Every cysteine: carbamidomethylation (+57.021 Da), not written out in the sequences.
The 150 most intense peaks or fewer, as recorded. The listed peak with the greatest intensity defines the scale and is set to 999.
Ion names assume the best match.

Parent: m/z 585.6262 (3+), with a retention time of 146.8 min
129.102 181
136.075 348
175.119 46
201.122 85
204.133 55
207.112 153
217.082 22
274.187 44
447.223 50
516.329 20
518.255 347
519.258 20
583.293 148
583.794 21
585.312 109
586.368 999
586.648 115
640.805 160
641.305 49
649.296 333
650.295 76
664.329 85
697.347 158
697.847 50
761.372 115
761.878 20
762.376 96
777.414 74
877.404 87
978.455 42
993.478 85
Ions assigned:
204.133: y2
447.223: y4
518.255: y5
649.296: y6
877.404: y8
978.455: y9
664.329: b6
777.414: b7
993.478: b9
129.102: y1-H2O
201.122: SI internal
217.082: ES internal
136.075: imm(Y)
519.258: y5 isotope
650.295: y6 isotope
Likeliest peptide: YGKVESITDLMANEGK (firm)
PTMs: none
Precursor error: +0.6 ppm
Explained intensity: 45%
Order not fixed by the main ion series: Y1-S6, N13-E14, G15-K16

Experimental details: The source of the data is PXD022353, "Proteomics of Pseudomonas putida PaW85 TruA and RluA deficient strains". The origin of the sample is Pseudomonas putida KT2440. The sample: strain: PaW85 (KT2440 isogenic); material: whole cells; genotype: truA deletion; medium: M9 glucose + casamino acids; time: mid-log phase. Digestion of the proteins employed trypsin. Mass spectrometer used: LTQ Orbitrap XL.